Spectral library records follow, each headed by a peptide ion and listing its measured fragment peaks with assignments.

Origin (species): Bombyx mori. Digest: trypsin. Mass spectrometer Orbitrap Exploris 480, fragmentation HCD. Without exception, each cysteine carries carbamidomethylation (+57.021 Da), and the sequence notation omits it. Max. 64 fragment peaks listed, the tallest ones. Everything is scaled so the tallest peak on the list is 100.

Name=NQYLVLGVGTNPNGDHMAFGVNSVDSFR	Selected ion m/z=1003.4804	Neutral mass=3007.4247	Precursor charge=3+
209.056, 9.4
213.160, 4.3 (int(LV))
226.083, 26.2 (b2-NH3)
243.109, 100.0 (b2)
249.160, 6.9 (int(YL-CO))
270.183, 4.3 (int(VLG))
277.155, 14.0 (int(YL))
340.188, 4.0
361.153, 4.4
376.224, 8.2 (int(YLV))
384.147, 5.7
389.146, 16.7 (b3-NH3)
405.210, 4.3
406.173, 97.7 (b3)
409.220, 31.7 (y3)
485.202, 4.2
491.264, 5.0 (a4)
502.231, 12.4 (b4-NH3)
519.258, 38.1 (b4)
524.246, 8.9 (y4)
573.306, 3.9
584.270, 5.3
590.334, 4.7 (a5)
601.300, 7.9 (b5-NH3)
618.326, 15.1 (b5)
623.310, 4.6 (y5)
710.352, 6.9 (y6)
737.347, 10.0
824.390, 16.1 (y7)
916.413, 4.6 (y17-H2O++)
916.911, 7.8 (y17-NH3++)
923.466, 4.9 (y8)
925.421, 40.9 (y17++)
980.483, 25.3 (y9)
982.450, 10.0 (y18++)
995.421, 3.8
1032.976, 5.6 (y19++)
1033.464, 4.9
1052.477, 6.0 (y20-H2O++)
1052.968, 8.8 (y20-NH3++)
1061.480, 24.8 (y20++)
1081.474, 5.4
1111.018, 9.4 (y21++)
1127.550, 24.2 (y10)
1130.524, 5.7 (y22-H2O++)
1131.014, 12.9 (y22-NH3++)
1139.524, 37.6 (y22++)
1180.604, 5.4
1187.060, 4.4 (y23-H2O++)
1187.555, 9.1 (y23-NH3++)
1196.072, 25.2 (y23++)
1198.589, 35.9 (y11)
1245.597, 13.9 (y24++)
1302.202, 5.1
1302.648, 8.6
1329.627, 18.6 (y12)
1466.690, 20.7 (y13)
1517.696, 4.6
1518.712, 7.3
1581.707, 3.9 (y14)
1638.740, 11.3 (y15)
1752.794, 5.0 (y16)
1849.836, 23.3 (y17)
2121.962, 4.4 (y20)
Estimated confidence: 0.99